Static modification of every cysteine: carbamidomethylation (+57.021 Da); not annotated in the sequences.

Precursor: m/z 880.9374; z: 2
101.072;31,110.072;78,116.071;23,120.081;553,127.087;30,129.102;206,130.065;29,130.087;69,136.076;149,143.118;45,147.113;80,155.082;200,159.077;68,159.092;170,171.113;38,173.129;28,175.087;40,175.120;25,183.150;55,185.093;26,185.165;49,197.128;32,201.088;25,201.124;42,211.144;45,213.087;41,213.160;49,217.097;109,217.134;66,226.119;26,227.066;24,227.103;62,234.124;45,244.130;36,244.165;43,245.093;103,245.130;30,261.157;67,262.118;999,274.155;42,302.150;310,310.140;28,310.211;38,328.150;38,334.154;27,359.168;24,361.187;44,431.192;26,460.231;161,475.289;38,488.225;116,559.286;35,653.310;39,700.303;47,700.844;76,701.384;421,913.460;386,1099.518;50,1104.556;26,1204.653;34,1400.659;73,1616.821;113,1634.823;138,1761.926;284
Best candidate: FNVPGFWPDPETLNK, secure, 99%
Formula: C84H117N19O23; Error: +1.9 ppm; Cleavages seen: 7 of 14
Identified fragments: 262.118 -> b_2 | 120.081 -> imm. F | 701.384 -> y_6 | 913.460 -> y_8 | 302.150 -> internal-PGF | 129.102 -> y_1-H2O | 155.082 -> internal-PG | 159.092 -> imm. W | 488.225 -> internal-PGFW | 245.093 -> b_2-NH3 | 147.113 -> y_1 | 700.844 -> y_12++ | 130.087 -> y_1-NH3 | 261.157 -> y_2 | 227.103 -> internal-PE | 700.303 -> internal-PGFWPD | 234.124 -> a_2 | 361.187 -> b_3 | 213.087 -> internal-PD | 653.310 -> internal-PDPETL | 475.289 -> y_4 | 328.150 -> internal-PET | 244.130 -> y_2-NH3 | 197.128 -> internal-VP | 127.087 -> internal-PG-CO | 310.140 -> internal-PDP | 334.154 -> internal-FW | 185.093 -> internal-PD-CO

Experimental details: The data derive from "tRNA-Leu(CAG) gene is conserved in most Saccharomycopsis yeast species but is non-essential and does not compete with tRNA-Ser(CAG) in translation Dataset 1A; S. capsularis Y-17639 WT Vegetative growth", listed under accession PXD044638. This one is from Saccharomycopsis capsularis. The sample: strain: NRRL Y-17639; genotype: wild type; material: cells; medium: YPD agar; time: vegetative growth, 3 days. For digestion, trypsin was used. Instrument of acquisition: Q Exactive. Fragment peaks have been charge-reduced to 1+ wherever their charge could be determined.